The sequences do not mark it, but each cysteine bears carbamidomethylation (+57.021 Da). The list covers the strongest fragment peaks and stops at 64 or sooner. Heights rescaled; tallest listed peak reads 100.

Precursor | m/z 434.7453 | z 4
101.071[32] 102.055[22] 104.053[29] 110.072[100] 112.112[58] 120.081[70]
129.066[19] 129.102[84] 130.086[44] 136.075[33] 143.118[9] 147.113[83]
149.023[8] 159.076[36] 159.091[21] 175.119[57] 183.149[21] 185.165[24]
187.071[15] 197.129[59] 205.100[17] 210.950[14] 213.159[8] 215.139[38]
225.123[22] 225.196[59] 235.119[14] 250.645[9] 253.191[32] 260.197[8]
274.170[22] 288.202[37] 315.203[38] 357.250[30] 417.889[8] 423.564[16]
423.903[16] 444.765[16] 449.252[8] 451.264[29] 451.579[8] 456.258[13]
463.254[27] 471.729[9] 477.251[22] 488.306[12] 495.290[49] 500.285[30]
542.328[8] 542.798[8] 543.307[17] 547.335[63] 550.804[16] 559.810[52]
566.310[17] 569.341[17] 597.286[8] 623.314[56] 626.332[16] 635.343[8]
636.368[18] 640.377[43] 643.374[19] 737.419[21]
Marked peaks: [(147.11, "y1"), (260.20, "y2"), (357.25, "y3"), (542.33, "y5"), (566.31, "y10(2+)"), (423.56, "y11(3+)"), (253.19, "b2"), (477.25, "b8(2+)"), (626.33, "b11(2+)"), (417.89, "b11(3+)"), (129.10, "y1-18"), (130.09, "y1-17"), (112.11, "a1"), (225.20, "a2"), (101.07, "imm(Q)"), (110.07, "imm(H)")]
Suggested sequence: [Delta:H(2)C(2)]-ILSQHPNHLQGQPIK, probability 85%
Explained intensity: 34% | Bond coverage: 9 of 14 | Protein match: Myb-binding protein 1A (Mybbp1a, Q7TPV4) | Location: 163-177

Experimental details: The sample was prepared from Mus musculus. The peptides come from proteins digested with trypsin. Spectra were acquired by HCD fragmentation; the instrument was Orbitrap Fusion Lumos.